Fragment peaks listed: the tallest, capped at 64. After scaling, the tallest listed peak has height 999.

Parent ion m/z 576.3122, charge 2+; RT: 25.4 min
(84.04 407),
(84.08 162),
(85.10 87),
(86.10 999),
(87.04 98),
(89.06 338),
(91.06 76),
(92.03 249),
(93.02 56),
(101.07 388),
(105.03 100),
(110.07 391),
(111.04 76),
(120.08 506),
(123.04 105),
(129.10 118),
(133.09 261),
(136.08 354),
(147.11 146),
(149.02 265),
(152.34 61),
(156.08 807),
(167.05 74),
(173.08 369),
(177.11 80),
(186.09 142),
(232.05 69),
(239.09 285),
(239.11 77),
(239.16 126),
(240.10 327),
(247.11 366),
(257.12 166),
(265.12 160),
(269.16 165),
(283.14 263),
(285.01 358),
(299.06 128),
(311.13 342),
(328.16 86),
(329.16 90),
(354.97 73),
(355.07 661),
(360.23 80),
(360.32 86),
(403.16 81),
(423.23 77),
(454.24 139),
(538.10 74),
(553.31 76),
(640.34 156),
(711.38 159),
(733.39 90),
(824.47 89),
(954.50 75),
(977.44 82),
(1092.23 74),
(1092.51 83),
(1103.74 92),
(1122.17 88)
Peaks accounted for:
156.08  y1
269.16  y2
454.24  y4
553.31  y5
640.34  y6
711.38  y7
824.47  y8
186.09  b2
257.12  b3
328.16  b4
239.11  b3-H2O
240.10  b3-NH3
311.13  b4-NH3
423.23  b5-H2O
101.07  a1
84.04  imm. Q-NH3
86.10  imm. L/I
110.07  imm. H
Proposed peptide: QGAALASVGQLH (very high, 99%)
Elemental formula: C49H82N16O16; Monoisotopic mass: 1150.6095 Da; Share of listed intensity explained: 41%; Backbone bonds with an ion: 9 of 11; Source protein: Neurocan core protein (NCAN, O14594); Peptide ends: one end was not made by the enzyme; Order taken from the database: Q1-G2, G9-Q10

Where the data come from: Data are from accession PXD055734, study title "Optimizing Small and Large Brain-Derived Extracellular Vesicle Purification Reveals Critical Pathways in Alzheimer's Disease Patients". The sample was sourced from Homo sapiens. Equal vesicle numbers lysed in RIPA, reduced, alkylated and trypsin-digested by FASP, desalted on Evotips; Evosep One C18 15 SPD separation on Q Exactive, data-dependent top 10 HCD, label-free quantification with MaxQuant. Protein cleavage by trypsin. Acquisition details: instrument Q Exactive, fragmentation HCD.